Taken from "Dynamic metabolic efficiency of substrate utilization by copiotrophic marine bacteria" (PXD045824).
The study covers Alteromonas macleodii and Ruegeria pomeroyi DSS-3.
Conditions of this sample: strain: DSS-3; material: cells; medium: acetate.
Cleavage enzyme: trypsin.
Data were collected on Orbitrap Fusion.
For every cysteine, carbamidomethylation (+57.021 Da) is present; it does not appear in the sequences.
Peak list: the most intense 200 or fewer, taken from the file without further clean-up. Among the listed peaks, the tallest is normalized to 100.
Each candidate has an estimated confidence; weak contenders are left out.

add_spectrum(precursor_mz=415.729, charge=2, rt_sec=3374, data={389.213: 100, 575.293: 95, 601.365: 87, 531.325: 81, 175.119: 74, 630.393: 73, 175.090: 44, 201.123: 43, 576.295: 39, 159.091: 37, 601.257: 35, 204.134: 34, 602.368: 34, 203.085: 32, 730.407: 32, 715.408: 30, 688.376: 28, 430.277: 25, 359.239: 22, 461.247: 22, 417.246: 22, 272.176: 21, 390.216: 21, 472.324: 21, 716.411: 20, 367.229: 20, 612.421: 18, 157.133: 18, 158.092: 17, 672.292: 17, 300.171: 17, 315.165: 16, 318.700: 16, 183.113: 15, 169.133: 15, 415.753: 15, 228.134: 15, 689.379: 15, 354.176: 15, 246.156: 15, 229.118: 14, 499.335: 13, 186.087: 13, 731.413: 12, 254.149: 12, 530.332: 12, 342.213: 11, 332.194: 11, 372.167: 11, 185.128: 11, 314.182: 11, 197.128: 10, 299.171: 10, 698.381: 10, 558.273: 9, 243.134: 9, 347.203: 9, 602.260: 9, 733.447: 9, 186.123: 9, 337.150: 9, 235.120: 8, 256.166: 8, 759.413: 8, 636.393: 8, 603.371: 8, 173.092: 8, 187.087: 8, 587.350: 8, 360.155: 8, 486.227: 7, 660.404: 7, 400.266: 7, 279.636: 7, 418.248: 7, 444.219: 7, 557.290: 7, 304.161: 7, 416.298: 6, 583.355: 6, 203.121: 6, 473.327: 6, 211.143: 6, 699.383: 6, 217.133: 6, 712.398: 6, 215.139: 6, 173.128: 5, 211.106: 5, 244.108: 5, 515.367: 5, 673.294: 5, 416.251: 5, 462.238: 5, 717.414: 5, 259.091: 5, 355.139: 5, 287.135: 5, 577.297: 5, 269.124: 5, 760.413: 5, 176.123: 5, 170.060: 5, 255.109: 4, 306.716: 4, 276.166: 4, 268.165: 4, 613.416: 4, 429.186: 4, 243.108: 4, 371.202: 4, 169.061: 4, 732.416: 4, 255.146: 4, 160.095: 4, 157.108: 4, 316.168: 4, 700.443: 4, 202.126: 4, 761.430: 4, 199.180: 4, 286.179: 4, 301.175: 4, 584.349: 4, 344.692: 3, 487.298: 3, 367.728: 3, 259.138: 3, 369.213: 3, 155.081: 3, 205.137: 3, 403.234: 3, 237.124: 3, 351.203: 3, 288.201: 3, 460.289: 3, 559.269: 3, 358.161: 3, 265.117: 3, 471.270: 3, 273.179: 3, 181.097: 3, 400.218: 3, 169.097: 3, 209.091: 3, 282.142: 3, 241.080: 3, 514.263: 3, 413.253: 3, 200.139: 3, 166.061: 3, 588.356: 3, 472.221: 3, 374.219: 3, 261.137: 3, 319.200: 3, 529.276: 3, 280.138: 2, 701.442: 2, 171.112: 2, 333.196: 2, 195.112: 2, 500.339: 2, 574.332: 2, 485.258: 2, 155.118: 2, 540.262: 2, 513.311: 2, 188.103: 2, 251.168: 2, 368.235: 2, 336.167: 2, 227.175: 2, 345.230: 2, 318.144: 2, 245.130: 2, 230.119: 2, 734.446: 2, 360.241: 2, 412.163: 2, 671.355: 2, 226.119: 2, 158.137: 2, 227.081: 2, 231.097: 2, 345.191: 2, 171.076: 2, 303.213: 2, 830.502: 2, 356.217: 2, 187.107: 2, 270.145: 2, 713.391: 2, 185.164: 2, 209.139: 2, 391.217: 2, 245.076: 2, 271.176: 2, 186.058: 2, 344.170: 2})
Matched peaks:
204.134	y2
332.194	y3
389.213	y4
195.112	y4 2+
575.293	y5
688.376	y6
344.692	y6 2+
759.413	y7
256.166	b3
186.123	y2-H2O
187.107	y2-NH3
314.182	y3-H2O
315.165	y3-NH3
279.636	y5-NH3 2+
671.355	y6-NH3
243.108	int GQG
372.167	int WGQ
429.186	int WGQG
159.091	W immonium
160.095	W immonium isotope
205.137	y2 isotope
280.138	y5-NH3 2+ isotope
316.168	y3-NH3 isotope
333.196	y3 isotope
345.191	y6 2+ isotope
390.216	y4 isotope
391.217	y4 2nd isotope
576.295	y5 isotope
577.297	y5 2nd isotope
689.379	y6 isotope
760.413	y7 isotope
Leading candidate: AALWGQGK - confident, 99%
Modifications: none | Chemical formula: C38H59N11O10 | Calculated mass: 829.4446 Da | Cleavages seen: 6 of 7 | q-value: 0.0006 | Protein match: 4-hydroxy-tetrahydrodipicolinate reductase (dapB, Q5LLT7) | Residues: 249-256 | Taxon: Ruegeria pomeroyi | Observed mass: 829.443 Da
Likely co-fragmented peptide: DRVDDALNATR, charge 3, m/z 415.88; its peaks: y1 175.119, y2 276.166, y3 347.203, b3 371.202, y4 461.247, b4 486.227, y5 574.332, b5 601.257, b6 672.292